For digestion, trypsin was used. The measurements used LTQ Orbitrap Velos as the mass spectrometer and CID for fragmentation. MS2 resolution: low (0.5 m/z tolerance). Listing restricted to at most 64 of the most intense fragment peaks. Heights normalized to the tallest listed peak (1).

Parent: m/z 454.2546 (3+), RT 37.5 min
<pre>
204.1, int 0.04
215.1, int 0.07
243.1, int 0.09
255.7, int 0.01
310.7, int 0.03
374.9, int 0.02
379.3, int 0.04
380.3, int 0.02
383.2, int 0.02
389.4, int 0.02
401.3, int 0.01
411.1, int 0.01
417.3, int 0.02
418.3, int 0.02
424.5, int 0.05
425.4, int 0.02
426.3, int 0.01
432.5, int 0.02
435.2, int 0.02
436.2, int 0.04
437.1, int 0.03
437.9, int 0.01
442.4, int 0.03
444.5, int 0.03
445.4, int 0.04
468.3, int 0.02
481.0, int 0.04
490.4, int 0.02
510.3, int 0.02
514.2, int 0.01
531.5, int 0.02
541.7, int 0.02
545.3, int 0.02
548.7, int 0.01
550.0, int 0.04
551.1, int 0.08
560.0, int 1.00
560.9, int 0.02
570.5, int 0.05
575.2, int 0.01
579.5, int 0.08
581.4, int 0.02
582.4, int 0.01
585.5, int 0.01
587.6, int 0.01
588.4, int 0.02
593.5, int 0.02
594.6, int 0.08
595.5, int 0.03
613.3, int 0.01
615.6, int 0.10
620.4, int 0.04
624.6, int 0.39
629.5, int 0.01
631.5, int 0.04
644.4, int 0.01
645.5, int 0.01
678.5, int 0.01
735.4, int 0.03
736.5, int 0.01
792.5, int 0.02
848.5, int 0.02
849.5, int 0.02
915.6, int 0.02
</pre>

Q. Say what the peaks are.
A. y2 at 204.1, a2 at 215.1, b2 at 243.1, y6(2+) at 310.7, y8(2+) at 424.5, y9(2+) at 481.0, y10(2+) at 531.5, y11(2+) at 560.0, b11(2+) at 579.5, y12-18(2+) at 615.6, y6 at 620.4, y12(2+) at 624.6

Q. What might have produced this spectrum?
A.
1. IEGTLVKPFGDGK 99%

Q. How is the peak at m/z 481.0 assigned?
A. Identity of m/z 481.0: y9(2+) - the last 9 residues (LVKPFGDGK), charge 2+.